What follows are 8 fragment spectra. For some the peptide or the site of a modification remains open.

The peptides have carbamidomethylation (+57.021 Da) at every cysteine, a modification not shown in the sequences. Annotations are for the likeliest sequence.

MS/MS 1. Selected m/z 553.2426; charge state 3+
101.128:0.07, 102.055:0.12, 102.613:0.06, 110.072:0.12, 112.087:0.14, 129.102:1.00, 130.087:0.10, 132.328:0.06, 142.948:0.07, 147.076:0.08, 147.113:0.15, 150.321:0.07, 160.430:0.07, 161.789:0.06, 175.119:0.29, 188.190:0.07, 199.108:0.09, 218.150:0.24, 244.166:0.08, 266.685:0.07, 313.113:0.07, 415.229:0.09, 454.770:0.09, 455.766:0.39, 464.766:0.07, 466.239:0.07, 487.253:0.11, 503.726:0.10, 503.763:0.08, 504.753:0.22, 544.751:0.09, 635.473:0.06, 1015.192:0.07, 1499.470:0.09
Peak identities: no ion series assigned
Candidate: not identified

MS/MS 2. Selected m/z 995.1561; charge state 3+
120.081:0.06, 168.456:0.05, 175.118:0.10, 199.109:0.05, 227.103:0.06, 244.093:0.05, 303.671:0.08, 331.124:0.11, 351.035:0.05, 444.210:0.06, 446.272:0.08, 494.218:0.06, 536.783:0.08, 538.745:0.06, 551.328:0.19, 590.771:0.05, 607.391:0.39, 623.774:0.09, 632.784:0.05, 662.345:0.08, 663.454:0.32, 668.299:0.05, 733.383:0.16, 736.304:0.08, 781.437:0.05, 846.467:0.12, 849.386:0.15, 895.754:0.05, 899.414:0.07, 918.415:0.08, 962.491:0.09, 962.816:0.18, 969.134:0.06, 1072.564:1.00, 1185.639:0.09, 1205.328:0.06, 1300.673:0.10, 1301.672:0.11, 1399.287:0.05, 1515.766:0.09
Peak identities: no ion series assigned
Candidate: no confident match

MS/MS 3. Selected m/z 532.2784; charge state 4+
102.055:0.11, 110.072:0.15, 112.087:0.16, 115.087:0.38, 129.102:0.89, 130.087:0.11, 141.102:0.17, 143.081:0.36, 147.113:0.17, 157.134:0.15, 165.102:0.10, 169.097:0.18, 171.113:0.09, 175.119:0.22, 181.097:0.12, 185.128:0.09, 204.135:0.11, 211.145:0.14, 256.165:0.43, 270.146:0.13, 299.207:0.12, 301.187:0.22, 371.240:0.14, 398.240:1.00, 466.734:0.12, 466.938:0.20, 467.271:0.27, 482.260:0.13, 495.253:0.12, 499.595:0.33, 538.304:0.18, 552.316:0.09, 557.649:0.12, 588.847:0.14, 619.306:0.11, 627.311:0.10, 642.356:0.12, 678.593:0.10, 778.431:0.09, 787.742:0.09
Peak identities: no ion series assigned
Candidate: unknown

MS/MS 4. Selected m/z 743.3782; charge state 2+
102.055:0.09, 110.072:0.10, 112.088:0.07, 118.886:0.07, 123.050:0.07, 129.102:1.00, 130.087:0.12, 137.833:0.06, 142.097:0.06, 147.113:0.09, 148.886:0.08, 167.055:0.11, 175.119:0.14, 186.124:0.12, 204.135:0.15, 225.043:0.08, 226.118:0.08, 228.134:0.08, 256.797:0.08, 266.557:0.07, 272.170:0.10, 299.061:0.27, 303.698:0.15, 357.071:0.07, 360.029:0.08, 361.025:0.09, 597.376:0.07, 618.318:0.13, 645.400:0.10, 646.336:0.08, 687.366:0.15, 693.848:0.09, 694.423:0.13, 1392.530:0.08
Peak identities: no ion series assigned
Candidate: unassigned

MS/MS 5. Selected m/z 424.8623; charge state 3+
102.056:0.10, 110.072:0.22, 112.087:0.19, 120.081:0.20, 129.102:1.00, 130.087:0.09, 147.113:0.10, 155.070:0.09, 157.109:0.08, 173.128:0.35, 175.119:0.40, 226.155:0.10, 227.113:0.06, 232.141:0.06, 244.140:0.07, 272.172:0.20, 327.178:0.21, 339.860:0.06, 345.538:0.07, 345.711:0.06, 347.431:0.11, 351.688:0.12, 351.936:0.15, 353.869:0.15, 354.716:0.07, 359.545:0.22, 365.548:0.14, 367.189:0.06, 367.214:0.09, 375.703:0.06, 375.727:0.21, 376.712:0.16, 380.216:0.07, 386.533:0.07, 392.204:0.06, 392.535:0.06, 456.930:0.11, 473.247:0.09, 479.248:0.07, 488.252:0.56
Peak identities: no ion series assigned
Candidate: unknown

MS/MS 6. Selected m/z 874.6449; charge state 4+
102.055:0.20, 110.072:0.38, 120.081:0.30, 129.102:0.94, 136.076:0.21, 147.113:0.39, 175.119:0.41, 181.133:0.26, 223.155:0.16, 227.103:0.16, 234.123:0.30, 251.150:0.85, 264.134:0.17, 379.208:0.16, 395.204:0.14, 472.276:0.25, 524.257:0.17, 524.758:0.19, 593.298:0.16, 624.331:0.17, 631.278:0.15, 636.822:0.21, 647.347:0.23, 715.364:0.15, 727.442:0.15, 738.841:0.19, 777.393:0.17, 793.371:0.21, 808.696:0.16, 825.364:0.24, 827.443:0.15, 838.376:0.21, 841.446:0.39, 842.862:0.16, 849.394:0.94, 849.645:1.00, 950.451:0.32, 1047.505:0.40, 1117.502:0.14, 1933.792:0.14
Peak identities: no ion series assigned
Candidate: no confident match

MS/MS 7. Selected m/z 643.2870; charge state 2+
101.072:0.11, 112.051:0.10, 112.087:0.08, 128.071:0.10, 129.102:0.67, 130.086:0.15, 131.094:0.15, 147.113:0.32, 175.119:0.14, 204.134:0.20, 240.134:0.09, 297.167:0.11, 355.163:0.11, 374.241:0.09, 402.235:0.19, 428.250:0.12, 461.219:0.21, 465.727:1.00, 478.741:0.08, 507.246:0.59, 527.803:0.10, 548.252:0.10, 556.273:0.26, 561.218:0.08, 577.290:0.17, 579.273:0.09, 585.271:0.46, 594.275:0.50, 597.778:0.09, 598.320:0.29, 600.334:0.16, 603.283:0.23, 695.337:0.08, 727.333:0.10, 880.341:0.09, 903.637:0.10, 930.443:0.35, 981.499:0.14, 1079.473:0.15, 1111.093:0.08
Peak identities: no ion series assigned
Candidate: unknown

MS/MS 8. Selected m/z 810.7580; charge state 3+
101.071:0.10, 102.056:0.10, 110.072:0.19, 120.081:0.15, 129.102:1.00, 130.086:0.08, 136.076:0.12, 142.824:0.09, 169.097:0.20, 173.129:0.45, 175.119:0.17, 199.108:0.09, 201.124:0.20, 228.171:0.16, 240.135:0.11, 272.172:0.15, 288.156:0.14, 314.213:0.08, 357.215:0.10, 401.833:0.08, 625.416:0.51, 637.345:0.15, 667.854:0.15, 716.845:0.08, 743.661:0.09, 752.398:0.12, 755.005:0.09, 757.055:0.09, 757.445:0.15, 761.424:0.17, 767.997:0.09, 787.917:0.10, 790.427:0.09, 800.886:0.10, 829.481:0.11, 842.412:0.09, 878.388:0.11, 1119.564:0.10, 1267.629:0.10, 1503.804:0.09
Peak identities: no ion series assigned
Candidate: no reliable match

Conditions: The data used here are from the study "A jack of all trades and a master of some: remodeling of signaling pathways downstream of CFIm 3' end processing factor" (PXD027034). The sample originates from Homo sapiens. The experiment used Q Exactive HF as its mass spectrometer.